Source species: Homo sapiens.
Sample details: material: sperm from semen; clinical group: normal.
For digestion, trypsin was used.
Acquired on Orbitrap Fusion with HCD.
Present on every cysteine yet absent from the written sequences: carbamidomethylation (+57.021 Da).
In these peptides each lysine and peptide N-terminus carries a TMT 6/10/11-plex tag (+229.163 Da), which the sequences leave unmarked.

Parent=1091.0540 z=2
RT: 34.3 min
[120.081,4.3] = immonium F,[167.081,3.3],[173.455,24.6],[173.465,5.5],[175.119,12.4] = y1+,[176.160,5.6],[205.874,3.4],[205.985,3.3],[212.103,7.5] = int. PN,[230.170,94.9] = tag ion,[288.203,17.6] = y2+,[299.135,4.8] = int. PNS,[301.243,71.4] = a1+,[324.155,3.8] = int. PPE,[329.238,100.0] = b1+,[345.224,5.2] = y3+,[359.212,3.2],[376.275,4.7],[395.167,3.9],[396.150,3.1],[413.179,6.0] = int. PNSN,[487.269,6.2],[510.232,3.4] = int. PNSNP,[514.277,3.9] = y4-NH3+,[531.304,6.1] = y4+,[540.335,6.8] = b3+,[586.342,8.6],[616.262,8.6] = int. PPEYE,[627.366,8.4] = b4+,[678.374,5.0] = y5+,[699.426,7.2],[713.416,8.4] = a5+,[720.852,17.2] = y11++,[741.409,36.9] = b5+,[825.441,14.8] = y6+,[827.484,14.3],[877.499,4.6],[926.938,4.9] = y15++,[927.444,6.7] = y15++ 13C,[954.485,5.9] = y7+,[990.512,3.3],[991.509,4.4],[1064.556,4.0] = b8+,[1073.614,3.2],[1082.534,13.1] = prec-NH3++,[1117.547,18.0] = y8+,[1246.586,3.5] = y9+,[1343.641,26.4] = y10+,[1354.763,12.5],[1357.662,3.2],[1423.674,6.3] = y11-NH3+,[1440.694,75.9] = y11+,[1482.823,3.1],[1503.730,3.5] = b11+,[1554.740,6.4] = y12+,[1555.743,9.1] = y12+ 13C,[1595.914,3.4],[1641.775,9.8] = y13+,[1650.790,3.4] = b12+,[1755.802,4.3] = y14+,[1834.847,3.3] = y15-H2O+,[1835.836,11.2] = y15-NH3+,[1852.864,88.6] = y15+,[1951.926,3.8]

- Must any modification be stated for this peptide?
  Modifications to report: none.

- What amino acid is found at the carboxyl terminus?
  Arginine [R].

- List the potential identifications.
  VPNSNPPEYEFFWGLR
How sure: confident

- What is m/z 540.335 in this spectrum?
  m/z 540.335 is labelled b3+, which refers to the first 3 residues (VPN), charge 1+.

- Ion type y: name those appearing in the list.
  y1, y2, y3, y4, y5, y6, y7, y8, y9, y10, y11, y12, y13, y14 and y15.

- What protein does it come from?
  Melanoma-associated antigen D2 (MAGED2, Q9UNF1), residues 431 to 446.